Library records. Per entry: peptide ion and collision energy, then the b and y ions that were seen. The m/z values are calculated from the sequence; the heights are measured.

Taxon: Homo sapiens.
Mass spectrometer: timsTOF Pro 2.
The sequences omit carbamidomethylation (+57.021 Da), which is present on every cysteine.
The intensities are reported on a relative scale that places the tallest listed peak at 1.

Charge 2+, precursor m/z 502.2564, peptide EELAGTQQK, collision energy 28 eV
* [259.092:0.68] [b2]
* [275.171:0.35] [y2]
* [372.177:0.29] [b3]
* [403.230:0.31] [y3]
* [443.214:0.29] [b4]
* [500.235:0.19] [b5]
* [504.278:0.24] [y4]
* [561.299:0.60] [y5]
* [632.336:1.00] [y6]
* [745.420:0.53] [y7]
* [857.400:0.05] [b8]
* [874.463:0.23] [y8]

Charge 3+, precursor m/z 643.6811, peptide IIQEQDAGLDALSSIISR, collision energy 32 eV
* [227.175:0.17] [b2]
* [355.234:0.19] [b3]
* [375.235:0.17] [y3]
* [388.237:0.18] [y7(2+)]
* [484.277:0.23] [b4]
* [488.319:0.25] [y4]
* [575.351:0.40] [y5]
* [612.335:0.21] [b5]
* [659.354:0.27] [y13(2+)]
* [662.383:1.00] [y6]
* [727.362:0.16] [b6]
* [775.467:0.38] [y7]
* [798.399:0.23] [b7]
* [846.504:0.26] [y8]
* [851.934:0.17] [y16(2+)]
* [855.421:0.23] [b8]
* [961.531:0.31] [y9]
* [968.505:0.08] [b9]
* [1074.615:0.11] [y10]
* [1083.532:0.16] [b10]
* [1131.637:0.09] [y11]
* [1154.569:0.26] [b11]
* [1267.653:0.03] [b12]
* [1445.759:0.09] [y14]

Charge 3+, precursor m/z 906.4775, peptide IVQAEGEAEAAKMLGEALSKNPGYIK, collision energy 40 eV
* [213.160:0.77] [b2]
* [341.218:0.43] [b3]
* [412.255:0.38] [b4]
* [510.298:0.56] [y9(2+)]
* [541.298:0.23] [b5]
* [545.816:0.70] [y10(2+)]
* [577.334:0.57] [y5]
* [638.848:0.25] [y12(2+)]
* [664.829:0.42] [b13(2+)]
* [691.377:0.18] [y6]
* [721.371:0.41] [b14(2+)]
* [727.362:0.56] [b7]
* [749.882:0.49] [b15(2+)]
* [798.399:0.37] [b8]
* [824.958:0.63] [y15(2+)]
* [849.922:0.08] [b17(2+)]
* [860.477:0.51] [y16(2+)]
* [895.995:1.00] [y17(2+)]
* [906.464:0.60] [b18(2+)]
* [906.504:0.85] [y8]
* [960.517:0.98] [y18(2+)]
* [996.035:0.35] [y19(2+)]
* [1019.588:0.23] [y9]
* [1069.516:0.34] [b11]
* [1089.067:0.20] [y21(2+)]
* [1153.589:0.26] [y22(2+)]
* [1189.107:0.09] [y23(2+)]
* [1197.611:0.22] [b12]
* [1253.136:0.34] [y24(2+)]
* [1276.690:0.46] [y12]
* [1328.651:0.27] [b13]
* [1441.736:0.17] [b14]

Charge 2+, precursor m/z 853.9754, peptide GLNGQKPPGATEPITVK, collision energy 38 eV
* [470.236:0.85] [b5]
* [557.366:0.73] [y5]
* [598.331:0.78] [b6]
* [695.383:1.00] [b7]
* [1012.567:0.83] [y10]
* [1021.543:0.88] [b11]
* [1109.620:0.77] [y11]
* [1150.585:0.33] [b12]
* [1360.722:0.17] [b14]

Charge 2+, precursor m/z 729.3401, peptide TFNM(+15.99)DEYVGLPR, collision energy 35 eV
* [249.123:0.42] [b2]
* [272.172:0.46] [y2]
* [363.166:0.39] [b3]
* [385.256:0.19] [y3]
* [442.277:1.00] [y4]
* [510.202:0.13] [b4]
* [541.346:0.45] [y5]
* [704.409:0.54] [y6]
* [754.271:0.39] [b6]
* [833.452:0.16] [y7]
* [917.335:0.15] [b7]
* [948.479:0.30] [y8]
* [1016.403:0.34] [b8]
* [1073.424:0.18] [b9]
* [1095.514:0.50] [y9]
* [1186.509:0.24] [b10]
* [1209.557:0.30] [y10]

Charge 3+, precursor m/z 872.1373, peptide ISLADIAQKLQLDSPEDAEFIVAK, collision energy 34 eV
* [430.302:0.51] [y4]
* [500.271:0.40] [b5]
* [559.790:0.54] [y10(2+)]
* [577.371:0.17] [y5]
* [591.348:0.41] [b11(2+)]
* [613.356:0.38] [b6]
* [647.890:0.43] [b12(2+)]
* [660.820:0.47] [y12(2+)]
* [684.393:0.18] [b7]
* [705.404:0.33] [b13(2+)]
* [706.413:0.27] [y6]
* [717.362:0.46] [y13(2+)]
* [748.920:0.62] [b14(2+)]
* [781.391:0.78] [y14(2+)]
* [797.446:0.29] [b15(2+)]
* [812.451:0.11] [b8]
* [861.967:1.00] [b16(2+)]
* [901.980:0.40] [y16(2+)]
* [919.481:0.33] [b17(2+)]
* [940.546:0.55] [b9]
* [966.010:0.49] [y17(2+)]
* [1001.528:0.39] [y18(2+)]
* [1021.520:0.18] [y9]
* [1053.630:0.34] [b10]
* [1115.584:0.72] [y20(2+)]
* [1118.573:0.36] [y10]
* [1151.102:0.35] [y21(2+)]
* [1181.689:0.31] [b11]
* [1199.131:0.47] [b22(2+)]
* [1205.605:0.24] [y11]
* [1234.650:0.50] [b23(2+)]
* [1320.632:0.41] [y12]

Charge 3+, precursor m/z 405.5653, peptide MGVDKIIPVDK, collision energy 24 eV
* [229.634:0.64] [y4(2+)]
* [262.140:0.56] [y2]
* [322.675:0.52] [b6(2+)]
* [403.165:0.65] [b4]
* [458.261:1.00] [y4]
* [464.279:0.29] [y8(2+)]
* [531.260:0.17] [b5]
* [542.324:0.93] [y10(2+)]
* [571.345:0.34] [y5]
* [644.344:0.41] [b6]
* [684.429:0.37] [y6]
* [757.428:0.32] [b7]
* [812.524:0.26] [y7]
* [927.551:0.22] [y8]

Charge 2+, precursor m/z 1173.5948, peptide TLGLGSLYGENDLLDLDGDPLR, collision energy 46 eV
* [385.256:1.00] [y3]
* [500.283:0.73] [y4]
* [557.304:0.75] [y5]
* [672.331:0.53] [y6]
* [785.415:0.33] [y7]
* [805.445:0.63] [b8]
* [900.442:0.75] [y8]
* [991.509:0.48] [b10]
* [1013.526:0.17] [y9]